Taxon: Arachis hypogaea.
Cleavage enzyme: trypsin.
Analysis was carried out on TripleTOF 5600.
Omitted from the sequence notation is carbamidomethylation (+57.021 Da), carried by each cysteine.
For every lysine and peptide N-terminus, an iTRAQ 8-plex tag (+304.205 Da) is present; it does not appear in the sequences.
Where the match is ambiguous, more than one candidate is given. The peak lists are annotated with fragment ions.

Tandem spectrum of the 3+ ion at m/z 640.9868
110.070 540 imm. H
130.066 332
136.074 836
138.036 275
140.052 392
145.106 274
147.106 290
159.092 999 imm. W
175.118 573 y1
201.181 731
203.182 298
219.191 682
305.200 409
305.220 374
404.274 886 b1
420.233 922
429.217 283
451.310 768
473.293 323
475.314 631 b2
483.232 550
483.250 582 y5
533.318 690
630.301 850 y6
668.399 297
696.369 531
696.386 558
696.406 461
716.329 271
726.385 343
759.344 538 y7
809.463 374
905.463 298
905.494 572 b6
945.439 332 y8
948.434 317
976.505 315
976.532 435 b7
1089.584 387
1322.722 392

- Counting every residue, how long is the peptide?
  15 residues long.

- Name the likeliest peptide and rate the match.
  VALDSDAWEFGGHGR
Assignment confidence: confident, 99%
Close rivals: -

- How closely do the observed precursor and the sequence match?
  The m/z calculates to 640.9884, so the error is -2.4 ppm.